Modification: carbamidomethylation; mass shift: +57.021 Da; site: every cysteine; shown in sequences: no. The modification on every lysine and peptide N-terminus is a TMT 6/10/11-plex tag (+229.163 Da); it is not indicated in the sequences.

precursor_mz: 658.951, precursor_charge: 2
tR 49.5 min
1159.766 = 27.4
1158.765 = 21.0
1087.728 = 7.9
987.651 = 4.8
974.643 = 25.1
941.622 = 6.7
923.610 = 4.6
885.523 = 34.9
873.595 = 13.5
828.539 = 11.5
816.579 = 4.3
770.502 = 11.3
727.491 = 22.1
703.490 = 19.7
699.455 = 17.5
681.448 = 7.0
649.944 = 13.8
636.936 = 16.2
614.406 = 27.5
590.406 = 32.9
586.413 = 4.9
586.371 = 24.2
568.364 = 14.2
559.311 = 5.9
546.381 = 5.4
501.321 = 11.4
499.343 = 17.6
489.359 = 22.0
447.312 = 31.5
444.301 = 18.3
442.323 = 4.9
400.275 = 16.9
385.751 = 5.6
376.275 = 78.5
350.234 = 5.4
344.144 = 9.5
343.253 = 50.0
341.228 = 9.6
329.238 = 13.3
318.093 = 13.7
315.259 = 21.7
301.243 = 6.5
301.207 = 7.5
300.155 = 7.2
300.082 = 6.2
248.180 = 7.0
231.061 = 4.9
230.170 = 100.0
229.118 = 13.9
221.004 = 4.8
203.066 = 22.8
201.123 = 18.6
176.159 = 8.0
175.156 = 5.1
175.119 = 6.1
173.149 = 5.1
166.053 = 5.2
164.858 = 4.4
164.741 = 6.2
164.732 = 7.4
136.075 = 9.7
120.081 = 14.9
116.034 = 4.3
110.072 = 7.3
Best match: LTGLITIK
Probability correct: 99%
PTMs: only the fixed ones | Chemical formula: C56[13C]8H115N11[15N]2O15 | Calculated monoisotopic mass: 1315.8845 Da | Matched intensity: 51% | Bond coverage: 7 of 7 | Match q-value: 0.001 | Protein match: Inosine-5'-monophosphate dehydrogenase (guaB, A0A6P1ZEJ9) | Position in protein: 190-197
Ion assignments: 230.170 (whole tag); 315.259 (a(1)); 343.253 (b(1)); 376.275 (y(1)); 400.275 (y(5)-NH3^2); 444.301 (b(2)); 489.359 (y(2)); 501.321 (b(3)); 586.413 (a(4)); 590.406 (y(3)); 614.406 (b(4)); 649.944 (parent-H2O^2); 703.490 (y(4)); 727.491 (b(5)); 816.579 (y(5)); 828.539 (b(6)); 873.595 (y(6)); 923.610 (b(7)-H2O); 941.622 (b(7)); 974.643 (y(7))

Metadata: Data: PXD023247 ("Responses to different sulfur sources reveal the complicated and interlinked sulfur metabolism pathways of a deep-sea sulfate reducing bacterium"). The origin of the sample is Oceanidesulfovibrio marinus. Enzymatic digestion was performed using trypsin. Mass spectrometer: Q Exactive Plus. Fragmentation method: HCD.